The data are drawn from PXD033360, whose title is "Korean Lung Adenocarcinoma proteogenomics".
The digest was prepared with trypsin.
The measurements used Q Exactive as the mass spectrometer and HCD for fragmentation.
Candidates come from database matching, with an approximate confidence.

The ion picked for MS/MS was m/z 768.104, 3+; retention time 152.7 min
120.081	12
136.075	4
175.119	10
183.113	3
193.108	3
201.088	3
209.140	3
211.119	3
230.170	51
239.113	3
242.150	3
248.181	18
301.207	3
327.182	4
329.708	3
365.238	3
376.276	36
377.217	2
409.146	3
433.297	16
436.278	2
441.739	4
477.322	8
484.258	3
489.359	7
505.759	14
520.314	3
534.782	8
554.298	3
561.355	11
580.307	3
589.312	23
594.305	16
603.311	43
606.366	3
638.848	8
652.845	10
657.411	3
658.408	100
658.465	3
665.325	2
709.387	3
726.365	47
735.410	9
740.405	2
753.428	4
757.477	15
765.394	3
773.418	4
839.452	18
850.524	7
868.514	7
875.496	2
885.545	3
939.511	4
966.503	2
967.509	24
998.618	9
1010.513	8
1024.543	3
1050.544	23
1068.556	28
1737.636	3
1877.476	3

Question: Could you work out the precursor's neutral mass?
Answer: In daltons, 2301.290, from (m/z − 1.00728) × 3.

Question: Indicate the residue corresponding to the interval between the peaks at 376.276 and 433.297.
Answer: It works out to 57.021, which fits glycine (G) (residue mass 57.021).

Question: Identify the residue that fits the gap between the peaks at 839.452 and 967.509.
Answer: They sit 128.057 apart, and that matches glutamine (Q) (residue mass 128.059).

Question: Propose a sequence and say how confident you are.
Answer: (tmt)-AYFDLQTHVIQVPQGK(tmt) (confidence 99%)

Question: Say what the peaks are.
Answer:
* 120.08 = immonium F
* 136.08 = immonium Y
* 211.12 = internal-TH-CO
* 230.17 = intact tag
* 239.11 = internal-TH
* 242.15 = internal-LQ
* 301.21 = b1
* 329.71 = y4 2+
* 376.28 = y1
* 433.30 = y2
* 436.28 = a2
* 561.36 = y3
* 594.31 = b8-H2O 2+
* 603.31 = b8 2+
* 652.85 = b9 2+
* 658.41 = y4
* 709.39 = b10 2+
* 726.37 = b4
* 757.48 = y5
* 773.42 = b11 2+
* 839.45 = b5
* 868.51 = y6-NH3
* 939.51 = a6
* 967.51 = b6
* 998.62 = y7
* 1050.54 = b7-H2O
* 1068.56 = b7

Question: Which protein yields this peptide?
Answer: PHD finger protein 10 (PHF10, Q8WUB8), residues 224 to 239.

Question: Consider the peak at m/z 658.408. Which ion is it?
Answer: m/z: 658.408 | Ion: y4 | Description: the last 4 residues (PQGK), charge 1+